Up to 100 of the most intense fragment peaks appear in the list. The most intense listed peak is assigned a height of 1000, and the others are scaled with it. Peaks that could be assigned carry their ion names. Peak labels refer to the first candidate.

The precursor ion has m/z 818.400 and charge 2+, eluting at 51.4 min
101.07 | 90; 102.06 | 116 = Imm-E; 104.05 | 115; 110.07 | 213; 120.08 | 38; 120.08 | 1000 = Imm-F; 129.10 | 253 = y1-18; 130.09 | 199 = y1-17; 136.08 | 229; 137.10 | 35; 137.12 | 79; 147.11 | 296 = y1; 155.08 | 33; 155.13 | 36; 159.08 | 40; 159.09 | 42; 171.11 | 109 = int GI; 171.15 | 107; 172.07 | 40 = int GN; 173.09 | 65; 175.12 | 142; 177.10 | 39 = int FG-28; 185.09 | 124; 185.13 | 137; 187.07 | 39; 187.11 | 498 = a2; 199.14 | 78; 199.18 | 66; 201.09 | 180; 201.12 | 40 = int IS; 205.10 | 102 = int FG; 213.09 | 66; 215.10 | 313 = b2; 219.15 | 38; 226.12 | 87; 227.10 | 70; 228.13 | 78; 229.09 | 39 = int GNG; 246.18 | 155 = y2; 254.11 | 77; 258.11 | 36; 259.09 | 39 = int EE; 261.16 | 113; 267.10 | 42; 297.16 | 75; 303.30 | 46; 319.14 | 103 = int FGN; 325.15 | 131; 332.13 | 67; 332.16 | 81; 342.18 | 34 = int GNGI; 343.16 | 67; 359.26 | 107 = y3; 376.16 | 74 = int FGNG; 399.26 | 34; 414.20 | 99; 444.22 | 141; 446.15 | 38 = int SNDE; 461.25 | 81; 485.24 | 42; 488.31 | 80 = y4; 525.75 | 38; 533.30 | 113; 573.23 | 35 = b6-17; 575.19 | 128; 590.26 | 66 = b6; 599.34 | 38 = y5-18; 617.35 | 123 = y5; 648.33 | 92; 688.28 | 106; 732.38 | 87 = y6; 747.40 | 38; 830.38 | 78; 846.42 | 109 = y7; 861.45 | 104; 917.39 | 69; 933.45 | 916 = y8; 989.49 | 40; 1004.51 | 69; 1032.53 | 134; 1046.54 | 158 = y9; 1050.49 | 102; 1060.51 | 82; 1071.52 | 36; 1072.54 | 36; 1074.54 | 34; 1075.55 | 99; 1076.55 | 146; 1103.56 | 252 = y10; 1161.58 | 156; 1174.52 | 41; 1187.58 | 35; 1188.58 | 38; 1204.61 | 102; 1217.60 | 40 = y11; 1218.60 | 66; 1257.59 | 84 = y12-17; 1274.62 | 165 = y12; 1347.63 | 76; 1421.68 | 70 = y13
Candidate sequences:
  DVFGNGISNDEEIVK 90%
Theoretical neutral mass: 1634.7788 Da
Share of listed intensity explained: 52%
Backbone bonds with an ion: 13 of 14
Species: Homo sapiens
Order not shown by the fragments: D1-V2

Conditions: Sample source (organism): Homo sapiens. The sample: strain: HEK293; material: cells; extract: total proteome; method: SILAC labelling; fraction: 08. Protease for the digest: trypsin. How were the ions fragmented? By HCD.